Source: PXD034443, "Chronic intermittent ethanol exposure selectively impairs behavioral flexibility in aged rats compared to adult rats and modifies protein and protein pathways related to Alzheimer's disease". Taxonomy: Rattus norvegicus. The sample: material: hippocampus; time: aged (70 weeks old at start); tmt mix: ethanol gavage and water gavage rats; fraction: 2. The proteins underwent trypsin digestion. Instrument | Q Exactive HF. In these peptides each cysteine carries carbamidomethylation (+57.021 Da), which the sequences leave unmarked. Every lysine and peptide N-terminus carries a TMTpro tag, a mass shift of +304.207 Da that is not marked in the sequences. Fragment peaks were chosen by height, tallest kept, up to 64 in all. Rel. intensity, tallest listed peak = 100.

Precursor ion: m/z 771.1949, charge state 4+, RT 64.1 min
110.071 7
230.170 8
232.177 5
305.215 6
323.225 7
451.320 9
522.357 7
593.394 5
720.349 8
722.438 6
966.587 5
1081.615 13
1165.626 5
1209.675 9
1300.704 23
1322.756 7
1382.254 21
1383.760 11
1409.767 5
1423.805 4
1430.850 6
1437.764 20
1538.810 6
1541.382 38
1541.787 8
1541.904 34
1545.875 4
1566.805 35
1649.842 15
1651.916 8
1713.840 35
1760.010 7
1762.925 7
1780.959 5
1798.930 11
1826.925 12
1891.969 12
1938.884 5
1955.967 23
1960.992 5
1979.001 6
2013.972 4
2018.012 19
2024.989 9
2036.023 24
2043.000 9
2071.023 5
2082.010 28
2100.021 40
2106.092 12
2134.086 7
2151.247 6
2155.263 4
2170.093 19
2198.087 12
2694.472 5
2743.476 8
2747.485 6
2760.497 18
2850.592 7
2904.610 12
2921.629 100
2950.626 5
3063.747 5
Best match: NKDDQITLDEFKEAAK
Estimated confidence: 0.90
Modifications: only the fixed ones
Formula: C112[13C]28H229N25[15N]8O42
Calculated monoisotopic mass: 3080.7500 Da
Matched intensity: 17%
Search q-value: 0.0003
Source protein: Visinin-like protein 1 (Vsnl1, P62762)
Residues: 161-176
Species: Rattus norvegicus
Measured neutral mass: 3080.750 Da
Order taken from the database: N1-D3, F11-K12
Peak assignments:
cleaved tag: 305.215
y1: 451.320
y2: 522.357
y3: 593.394
y4: 722.438
b3: 966.587
b4: 1081.615
b5: 1209.675
b6: 1322.756
b7: 1423.805
y7: 1430.850
prec^2: 1541.382
y8: 1545.875
b9: 1651.916
y10: 1760.010
b10: 1780.959